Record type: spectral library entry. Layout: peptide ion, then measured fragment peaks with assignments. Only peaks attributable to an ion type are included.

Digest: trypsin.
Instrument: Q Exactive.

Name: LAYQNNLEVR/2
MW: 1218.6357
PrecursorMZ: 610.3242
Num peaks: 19
101.071 5 imm. Q
102.055 4 imm. E
136.076 100 imm. Y
157.133 13 a2
158.092 5 y1-NH3
175.118 30 y1
185.128 11 b2
228.134 5 int(NL)
274.186 12 y2
292.128 11 int(YQ)
403.228 4 y3
630.354 4 y5
704.326 4 b6
744.395 40 y6
855.428 15 y7-NH3
872.447 27 y7
1018.505 5 y8-NH3
1035.509 13 y8
1106.549 4 y9
Estimated confidence: 0.99

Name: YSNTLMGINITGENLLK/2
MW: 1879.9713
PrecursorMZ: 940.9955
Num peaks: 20
129.103 15 y1-H2O
130.086 8 y1-NH3
136.076 100 imm. Y
147.113 22 y1
223.108 11 a2
251.103 12 b2
260.197 12 y2
285.120 27 int(SNT-H2O)
303.131 12 int(SNT)
347.134 8 b3-H2O
365.146 7 b3
373.282 7 y3
448.182 37 b4-H2O
466.192 13 b4
487.325 15 y4
616.366 12 y5
673.387 17 y6
774.436 17 y7
887.519 12 y8
1171.658 64 y11
Estimated confidence: 0.99

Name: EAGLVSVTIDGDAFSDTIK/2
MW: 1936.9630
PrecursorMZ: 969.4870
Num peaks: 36
120.080 9 imm. F
129.102 7 y1-H2O
143.117 18 int(GL-CO)
147.112 22 y1
159.113 8 int(VS-CO)
171.113 7 int(GL)
173.091 8 a2
183.076 52 b2-H2O
187.107 11 int(VS)
187.143 12 int(TI-CO)
201.086 6 b2
201.123 10 int(VT)
215.137 10 int(TI)
229.118 13 int(ID)
240.096 8 b3-H2O
242.149 29 int(AGL)
258.107 100 b3
270.144 6 int(SVT-H2O)
270.181 9 int(GLV)
288.154 7 int(SVT)
343.195 48 a4
353.179 39 b4-H2O
359.117 8 int(DGDA)
361.243 28 y3
371.191 41 b4
452.250 6 b5-H2O
476.271 8 y4
539.277 7 b6-H2O
563.300 32 y5
710.368 19 y6
781.402 38 y7
953.448 53 y9
1068.475 24 y10
1282.619 48 y12
1381.670 12 y13
1468.687 72 y14
Estimated confidence: 0.99

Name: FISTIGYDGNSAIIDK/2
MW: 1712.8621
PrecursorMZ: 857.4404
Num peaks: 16
120.081 91 imm. F
129.103 5 y1-H2O
130.087 7 y1-NH3
136.076 14 imm. Y
147.113 12 y1
233.165 100 a2
261.160 47 b2
262.140 10 y2
330.143 5 int(GNSA)
330.181 7 b3-H2O
375.224 11 y3
431.230 14 b4-H2O
488.311 5 y4
817.441 7 y8
1152.552 8 y11
1265.647 5 y12
Estimated confidence: 0.99

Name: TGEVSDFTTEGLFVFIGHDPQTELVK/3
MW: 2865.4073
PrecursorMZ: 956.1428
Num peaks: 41
102.055 29 imm. E
120.081 36 imm. F
129.102 6 y1-H2O
130.086 7 y1-NH3
147.113 10 y1
159.076 70 b2
187.071 21 int(GE)
187.107 4 int(VS)
201.123 9 int(EV-CO)
226.118 6 int(PQ)
229.118 10 int(EV)
231.095 8 int(TE)
246.180 7 y2
247.144 5 int(FV)
260.123 10 a3
270.107 9 b3-H2O
286.139 8 int(GEV)
288.118 100 b3
310.113 6 int(GHD)
318.180 5 int(GLF)
359.193 7 a4
359.264 6 y3
387.187 9 b4
423.197 5 int(IGHD)
451.180 4 int(SDFT)
456.205 8 b5-H2O
569.290 6 int(PQTEL)
571.233 4 b6-H2O
589.352 6 y5
668.362 5 int(PQTELV)
814.464 69 y7
929.494 14 y8
1066.551 9 y9
1123.569 40 y10
1236.654 10 y11
1383.723 33 y12
1482.784 8 y13
1483.776 8 y13 M+1
1629.874 5 y14
1799.967 8 y16
2030.054 4 y18
Estimated confidence: 0.99